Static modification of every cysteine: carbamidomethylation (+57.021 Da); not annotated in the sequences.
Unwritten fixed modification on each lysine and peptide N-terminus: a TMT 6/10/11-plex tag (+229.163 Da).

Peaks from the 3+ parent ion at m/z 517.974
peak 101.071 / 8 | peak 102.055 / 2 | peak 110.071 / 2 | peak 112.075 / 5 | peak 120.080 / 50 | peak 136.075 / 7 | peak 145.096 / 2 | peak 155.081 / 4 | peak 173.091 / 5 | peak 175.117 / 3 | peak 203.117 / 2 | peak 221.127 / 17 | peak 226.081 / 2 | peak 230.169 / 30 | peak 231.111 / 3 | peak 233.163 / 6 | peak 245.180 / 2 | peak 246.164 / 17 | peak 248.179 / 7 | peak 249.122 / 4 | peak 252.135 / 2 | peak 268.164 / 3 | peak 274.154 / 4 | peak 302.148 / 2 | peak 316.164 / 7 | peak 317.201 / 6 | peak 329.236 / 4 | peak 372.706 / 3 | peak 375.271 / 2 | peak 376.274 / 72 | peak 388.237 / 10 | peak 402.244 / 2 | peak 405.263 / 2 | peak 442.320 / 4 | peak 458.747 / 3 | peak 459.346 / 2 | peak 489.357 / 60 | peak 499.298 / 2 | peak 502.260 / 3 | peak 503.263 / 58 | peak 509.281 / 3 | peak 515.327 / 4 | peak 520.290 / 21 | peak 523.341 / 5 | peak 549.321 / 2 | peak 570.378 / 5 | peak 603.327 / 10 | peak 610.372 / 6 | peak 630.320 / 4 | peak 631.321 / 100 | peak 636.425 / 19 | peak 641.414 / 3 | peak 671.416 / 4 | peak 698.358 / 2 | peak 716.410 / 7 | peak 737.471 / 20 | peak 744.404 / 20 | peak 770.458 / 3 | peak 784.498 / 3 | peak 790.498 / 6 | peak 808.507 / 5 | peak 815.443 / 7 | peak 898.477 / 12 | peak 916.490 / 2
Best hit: SADQLATFLK
Est. probability: 99%
Mods: only the fixed ones | Chemical formula: C65[13C]8H120N14[15N]2O20 | Bonds covered: 9 of 9 | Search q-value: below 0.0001 | Protein: FRY like transcription coactivator (Fryl, F8VQ05) | Species: Mus musculus
Labelled peaks:
101.071  immonium Q
120.080  immonium F
145.096  internal-AT-CO
155.081  internal-AT-H2O
173.091  internal-AT
221.127  internal-TF-CO
230.169  cleaved tag
231.111  internal-TF-H2O
245.180  y2(2+)
249.122  internal-TF
317.201  b1
376.274  y1
388.237  b2
489.357  y2
503.263  b3
603.327  a4
631.321  b4
636.425  y3
716.410  a5
737.471  y4
744.404  b5
790.498  y5-H2O
808.507  y5
815.443  b6
898.477  b7-H2O
916.490  b7

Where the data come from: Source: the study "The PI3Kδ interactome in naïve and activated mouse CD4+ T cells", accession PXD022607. Organism(s): Mus musculus. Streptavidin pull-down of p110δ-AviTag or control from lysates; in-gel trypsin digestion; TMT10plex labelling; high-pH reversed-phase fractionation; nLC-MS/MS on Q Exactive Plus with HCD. Conditions of this sample: material: CD4+ T cell blasts; extract: streptavidin affinity purification; mixed: p110δ-AviTag vs control pull-down, unstimulated vs TCR-stimulated. Proteolysis: trypsin. Spectra were acquired by HCD fragmentation; the instrument was Q Exactive Plus.